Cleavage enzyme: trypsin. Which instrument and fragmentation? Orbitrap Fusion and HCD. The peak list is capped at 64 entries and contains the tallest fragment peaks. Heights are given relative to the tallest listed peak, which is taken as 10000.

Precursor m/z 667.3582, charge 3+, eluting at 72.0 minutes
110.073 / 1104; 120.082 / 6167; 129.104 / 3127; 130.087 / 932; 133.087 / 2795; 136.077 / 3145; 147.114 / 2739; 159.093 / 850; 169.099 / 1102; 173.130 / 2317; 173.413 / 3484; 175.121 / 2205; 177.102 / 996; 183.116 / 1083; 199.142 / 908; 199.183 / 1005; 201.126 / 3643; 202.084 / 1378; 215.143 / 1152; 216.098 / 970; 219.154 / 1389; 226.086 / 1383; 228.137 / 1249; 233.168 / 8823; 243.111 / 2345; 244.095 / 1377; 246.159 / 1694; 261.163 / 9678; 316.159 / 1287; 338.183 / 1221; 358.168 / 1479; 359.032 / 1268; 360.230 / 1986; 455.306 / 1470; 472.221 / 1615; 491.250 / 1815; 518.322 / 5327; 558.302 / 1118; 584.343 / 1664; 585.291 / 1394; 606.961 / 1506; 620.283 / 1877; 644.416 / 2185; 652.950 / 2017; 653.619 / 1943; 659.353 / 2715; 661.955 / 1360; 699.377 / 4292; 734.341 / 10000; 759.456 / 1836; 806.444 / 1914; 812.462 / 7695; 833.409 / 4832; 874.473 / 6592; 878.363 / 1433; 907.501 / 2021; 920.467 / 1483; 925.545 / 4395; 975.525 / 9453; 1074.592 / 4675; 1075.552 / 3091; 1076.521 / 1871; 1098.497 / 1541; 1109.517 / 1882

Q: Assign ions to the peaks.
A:
m/z 129.104: y1-H2O
m/z 130.087: y1-NH3
m/z 147.114: y1
m/z 455.306: b4
m/z 491.250: y4
m/z 584.343: b5
m/z 699.377: b6
m/z 734.341: y6
m/z 812.462: b7
m/z 833.409: y7
m/z 925.545: b8

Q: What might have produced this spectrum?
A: KVNIEDLINQVNESQEK 0.99